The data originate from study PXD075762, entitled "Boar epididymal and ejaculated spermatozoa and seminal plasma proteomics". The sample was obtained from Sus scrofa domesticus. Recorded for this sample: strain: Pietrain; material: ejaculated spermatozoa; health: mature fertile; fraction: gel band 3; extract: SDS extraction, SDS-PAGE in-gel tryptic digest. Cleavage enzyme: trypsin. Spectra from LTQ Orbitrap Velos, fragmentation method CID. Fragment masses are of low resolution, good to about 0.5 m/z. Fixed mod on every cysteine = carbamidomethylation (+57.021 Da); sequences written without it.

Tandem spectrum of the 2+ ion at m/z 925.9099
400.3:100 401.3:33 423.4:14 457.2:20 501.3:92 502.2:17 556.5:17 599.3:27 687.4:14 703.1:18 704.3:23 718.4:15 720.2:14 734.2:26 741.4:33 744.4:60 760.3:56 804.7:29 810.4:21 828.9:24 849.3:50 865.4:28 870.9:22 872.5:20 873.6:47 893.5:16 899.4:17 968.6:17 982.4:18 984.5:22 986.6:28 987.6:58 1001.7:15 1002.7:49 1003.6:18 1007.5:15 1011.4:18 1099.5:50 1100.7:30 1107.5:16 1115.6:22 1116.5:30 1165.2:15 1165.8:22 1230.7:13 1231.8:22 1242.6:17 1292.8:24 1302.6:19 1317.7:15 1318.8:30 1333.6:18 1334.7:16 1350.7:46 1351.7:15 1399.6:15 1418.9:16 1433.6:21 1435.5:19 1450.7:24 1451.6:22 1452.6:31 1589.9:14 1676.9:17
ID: MDASEAM[Oxidation]INQGWTPQR
How sure: 65%
Next best: M[Oxidation]DASEAMINQGWTPQR (30%)
Measured neutral mass: 1849.805 Da
Peak assignments for the first candidate: y_3 +PQR (400.3), y_4 +T (501.3), y_5 +W (687.4), y_6 +G (744.4), y_7 +Q (872.5), y_8 +N (986.6), y_9 +I (1099.5), y_11 +AM[Oxidation] (1317.7), b_8 (865.4), b_10 +NQ (1107.5), b_12 +GW (1350.7), b_15 +TPQ (1676.9), y_8-H2O (968.6), b_7-H2O (734.2), b_12-NH3 (1333.6), b_13-H2O (1433.6), y_3 13C (401.3), y_4 13C (502.2), y_9 13C (1100.7), b_12-NH3 13C (1334.7), b_12 13C (1351.7)